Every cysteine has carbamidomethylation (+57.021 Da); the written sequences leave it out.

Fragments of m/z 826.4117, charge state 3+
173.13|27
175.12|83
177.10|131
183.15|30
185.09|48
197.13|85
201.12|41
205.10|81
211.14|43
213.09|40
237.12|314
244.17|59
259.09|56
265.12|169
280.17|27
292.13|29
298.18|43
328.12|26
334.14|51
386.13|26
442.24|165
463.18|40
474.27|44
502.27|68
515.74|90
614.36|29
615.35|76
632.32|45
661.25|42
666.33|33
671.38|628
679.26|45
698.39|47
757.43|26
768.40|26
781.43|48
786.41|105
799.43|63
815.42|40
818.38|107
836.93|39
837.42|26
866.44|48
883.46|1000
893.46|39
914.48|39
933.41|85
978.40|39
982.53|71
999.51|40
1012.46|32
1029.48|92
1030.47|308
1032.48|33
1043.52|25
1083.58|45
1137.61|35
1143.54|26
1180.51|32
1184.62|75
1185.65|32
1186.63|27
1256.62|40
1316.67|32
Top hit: GFEESEPLSGFLTTVPDGPTQLR, probability 0.99
Modifications: none
Molecular formula: C110H169N27O38
Share of listed intensity explained: 62%
Backbone bonds with an ion: 13 of 22
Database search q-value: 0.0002
Residues the ladder does not order: G1-F2, S5-E6, P7-F11, P19-L22
Assignments: {"LS-CO internal": 173.13, "y1": 175.12, "a2": 177.10, "PL-CO internal": 183.15, "PD-CO internal": 185.09, "VP internal": 197.13, "LS internal": 201.12, "b2": 205.10, "PL internal": 211.14, "PD internal": 213.09, "EE internal": 259.09, "PLS-H2O internal": 280.17, "SGF internal": 292.13, "PLS internal": 298.18, "b3": 334.14, "y8++": 442.24, "b4": 463.18, "PLSGF internal": 502.27, "y5": 614.36, "PLSGFL internal": 615.35, "b6-H2O": 661.25, "y6": 671.38, "b6": 679.26, "y7-H2O": 768.40, "y7": 786.41, "y8-NH3": 866.44, "y8": 883.46, "y9": 982.53, "y19-NH3++": 999.51, "y10": 1083.58, "b11": 1180.51, "y11": 1184.62}

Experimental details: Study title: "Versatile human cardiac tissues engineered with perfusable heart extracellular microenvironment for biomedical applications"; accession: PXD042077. Organism: Sus scrofa domesticus. Recorded for this sample: material: decellularized heart extracellular matrix hydrogel. Enzyme used for proteolysis: trypsin. MS/MS on Q Exactive HF, fragmentation by HCD.